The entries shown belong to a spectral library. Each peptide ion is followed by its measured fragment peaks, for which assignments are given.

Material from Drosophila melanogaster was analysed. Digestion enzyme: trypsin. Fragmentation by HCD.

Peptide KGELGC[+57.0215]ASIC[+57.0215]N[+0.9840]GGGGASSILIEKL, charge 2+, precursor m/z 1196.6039
129.103[66]
199.181[10]
240.135[46] (int EK-H2O)
258.145[18] (int EK)
260.198[62] (y2)
303.388[58]
303.410[56]
315.167[11] (b3)
353.218[9]
356.220[11] (int LIE)
371.231[35] (y3-H2O)
389.241[41] (y3)
428.251[12] (b4)
502.326[33] (y4)
615.409[48] (y5)
645.305[12] (b6)
673.658[28]
716.343[27] (b7)
803.373[27] (b8)
815.405[9]
903.566[10]
916.458[48] (b9)
1076.488[42] (b10)
1099.000[11]
1187.595[16] (parent-H2O²⁺)
1191.518[100] (b11)
1201.684[87] (y13)
1305.548[11] (b13)
1316.710[27] (y14)
1351.702[12]
1368.741[11]
1397.834[10]
1476.741[22] (y15)
1490.659[9]
1777.804[12] (b19)
1890.864[14] (b20)
1891.894[13]
2003.962[14] (b21)
2106.522[10]
2459.085[9]
Confidence in the match: almost certain, 99%

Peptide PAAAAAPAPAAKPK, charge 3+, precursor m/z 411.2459
102.056[37]
110.072[12]
120.082[18]
129.103[87] (y1-H2O)
130.087[23] (y1-NH3)
141.103[25] (a2)
147.114[42] (y1)
157.098[16]
169.098[42] (b2)
175.120[75]
187.145[12]
195.078[18]
200.140[27]
211.575[76]
213.088[18]
218.151[44]
226.156[11] (y2-H2O)
237.136[15]
240.135[55] (b3)
241.083[19]
244.167[23] (y2)
303.393[20]
306.199[30] (y6²⁺)
311.173[28] (b4)
331.236[10]
354.215[10] (a5)
368.232[25] (int PAAK)
382.210[36] (b5)
394.222[11]
425.252[19] (a6)
432.284[16]
453.248[100] (b6)
514.338[25] (y5)
526.229[14]
536.242[11]
611.391[62] (y6)
655.274[18]
665.285[13]
722.306[92]
784.313[11]
Confidence in the match: almost certain, 99%